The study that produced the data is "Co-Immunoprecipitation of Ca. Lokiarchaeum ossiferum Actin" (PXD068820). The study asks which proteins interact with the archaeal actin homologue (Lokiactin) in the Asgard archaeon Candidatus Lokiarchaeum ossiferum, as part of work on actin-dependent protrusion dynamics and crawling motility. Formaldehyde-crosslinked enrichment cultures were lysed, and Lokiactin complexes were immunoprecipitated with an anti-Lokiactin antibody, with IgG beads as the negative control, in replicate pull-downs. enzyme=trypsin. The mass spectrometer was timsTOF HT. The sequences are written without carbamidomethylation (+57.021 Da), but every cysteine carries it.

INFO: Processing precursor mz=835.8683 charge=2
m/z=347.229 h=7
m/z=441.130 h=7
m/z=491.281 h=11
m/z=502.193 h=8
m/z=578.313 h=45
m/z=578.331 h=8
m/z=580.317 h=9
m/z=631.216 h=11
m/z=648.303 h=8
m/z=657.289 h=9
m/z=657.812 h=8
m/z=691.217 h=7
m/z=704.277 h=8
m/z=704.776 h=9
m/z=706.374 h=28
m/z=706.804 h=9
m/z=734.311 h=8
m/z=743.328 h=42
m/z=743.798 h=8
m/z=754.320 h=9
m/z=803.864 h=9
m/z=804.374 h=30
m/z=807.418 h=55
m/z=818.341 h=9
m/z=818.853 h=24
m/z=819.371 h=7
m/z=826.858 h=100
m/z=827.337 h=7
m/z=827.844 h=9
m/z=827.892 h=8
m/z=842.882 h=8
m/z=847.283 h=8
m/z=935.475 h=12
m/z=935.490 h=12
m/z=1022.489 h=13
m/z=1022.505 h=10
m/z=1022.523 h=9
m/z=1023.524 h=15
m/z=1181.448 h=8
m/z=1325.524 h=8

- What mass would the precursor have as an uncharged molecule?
  It comes to 1669.722 Da, via (m/z − 1.00728) × 2.

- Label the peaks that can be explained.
  826.858 is p-H2O^2 | 807.418 is y8 | 578.313 is y6 | 743.328 is y15^2 | 706.374 is y7 | 935.475 is y9 | 631.216 is b7-H2O | 491.281 is y5 | 1022.505 is y10 | 803.864 is p-CH4SO^2 | 734.311 is y15-H2O^2 | 847.283 is b9-NH3 | 502.193 is b6 | 648.303 is y13-H2O^2 | 347.229 is y3

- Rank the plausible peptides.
  ANGDGSM[Oxidation]SQTQSGSTVK (confident, 99%)